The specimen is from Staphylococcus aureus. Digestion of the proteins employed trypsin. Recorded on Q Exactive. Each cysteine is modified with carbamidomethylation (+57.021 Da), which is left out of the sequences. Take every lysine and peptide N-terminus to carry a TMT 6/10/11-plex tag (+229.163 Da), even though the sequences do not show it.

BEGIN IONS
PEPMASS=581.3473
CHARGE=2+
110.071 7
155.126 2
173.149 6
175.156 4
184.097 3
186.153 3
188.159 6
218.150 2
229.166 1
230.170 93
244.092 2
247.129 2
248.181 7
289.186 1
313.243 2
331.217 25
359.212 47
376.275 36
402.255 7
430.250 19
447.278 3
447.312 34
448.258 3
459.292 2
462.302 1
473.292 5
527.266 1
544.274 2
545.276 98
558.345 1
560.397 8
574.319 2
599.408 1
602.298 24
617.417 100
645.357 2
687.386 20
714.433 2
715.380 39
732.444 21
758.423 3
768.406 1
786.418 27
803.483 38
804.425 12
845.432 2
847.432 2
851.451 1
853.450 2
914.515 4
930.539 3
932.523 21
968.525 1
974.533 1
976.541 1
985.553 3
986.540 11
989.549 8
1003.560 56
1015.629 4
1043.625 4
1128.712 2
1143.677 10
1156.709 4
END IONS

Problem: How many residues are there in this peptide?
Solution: 7 residues in total.

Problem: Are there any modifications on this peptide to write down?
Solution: The answer is no.

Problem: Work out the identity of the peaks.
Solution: y1 +K 376.275; y2 +A 447.312; y3 +L 560.397; y4 +G 617.417; y5 +D 732.444; y6 +A 803.483; b1 +E 359.212; b2 +A 430.250; b3 +D 545.276; b4 +G 602.298; b5 +L 715.380; b6 +A 786.418; y4-H2O 599.408; y5-H2O 714.433; b3-H2O 527.266; b6-H2O 768.406; a1 331.217; a2 402.255; a5 687.386; a6 758.423; internal-ADG 244.092; tag ion 230.170

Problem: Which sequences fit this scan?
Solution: EADGLAK
Match confidence: 0.99

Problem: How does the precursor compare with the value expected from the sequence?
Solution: The error is -0.5 ppm relative to the theoretical m/z of 581.3476.